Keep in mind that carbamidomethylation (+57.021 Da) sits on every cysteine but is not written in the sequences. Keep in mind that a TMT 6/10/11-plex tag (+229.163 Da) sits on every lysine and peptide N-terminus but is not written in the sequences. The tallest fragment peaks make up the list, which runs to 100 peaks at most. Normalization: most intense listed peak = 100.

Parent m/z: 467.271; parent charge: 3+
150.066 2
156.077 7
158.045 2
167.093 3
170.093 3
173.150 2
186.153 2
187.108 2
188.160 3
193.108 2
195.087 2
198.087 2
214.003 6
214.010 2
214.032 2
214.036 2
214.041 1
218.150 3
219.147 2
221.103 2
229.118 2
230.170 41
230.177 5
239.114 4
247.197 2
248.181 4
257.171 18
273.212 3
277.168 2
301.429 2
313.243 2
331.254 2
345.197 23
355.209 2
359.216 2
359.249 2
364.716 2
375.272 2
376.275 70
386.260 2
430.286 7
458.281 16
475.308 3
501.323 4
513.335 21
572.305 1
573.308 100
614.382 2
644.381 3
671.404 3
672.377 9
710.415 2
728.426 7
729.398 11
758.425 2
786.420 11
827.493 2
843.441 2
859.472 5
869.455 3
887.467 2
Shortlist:
* DLDVGGTHK, probability 0.99
Modifications: only the fixed ones
Molecular formula: C55[13C]8H104N14[15N]2O19
Calculated monoisotopic mass: 1398.7873 Da
Bond coverage: 8 of 8
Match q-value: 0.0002
Protein match: DnaJ homolog subfamily B member 2 (Dnajb2, Q9QYI5)
Species: Mus musculus
Marked peaks:
221.10	int TH-H2O
229.12	int LD
230.17	intact tag
239.11	int TH
257.17	y2++
345.20	b1
359.25	y1-NH3
364.72	y5++
376.28	y1
430.29	a2
458.28	b2
513.34	y2
573.31	b3
614.38	y3
644.38	a4
671.40	y4
672.38	b4
710.42	y5-H2O
728.43	y5
729.40	b5
758.43	a6
786.42	b6
827.49	y6
859.47	a7
869.46	b7-H2O
887.47	b7

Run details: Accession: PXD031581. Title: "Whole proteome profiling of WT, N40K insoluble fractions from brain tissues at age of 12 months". The sample comes from Mus musculus. The sample: run type: fraction series; material: hippocampus; time: 12 months of age; extract: RIPA-insoluble fraction (8 M urea, 2% SDS); tmt mix: wild type and N40K transgenic; fraction: 36. Digested with trypsin. Fragmentation was carried out by HCD, with Q Exactive HF as the instrument.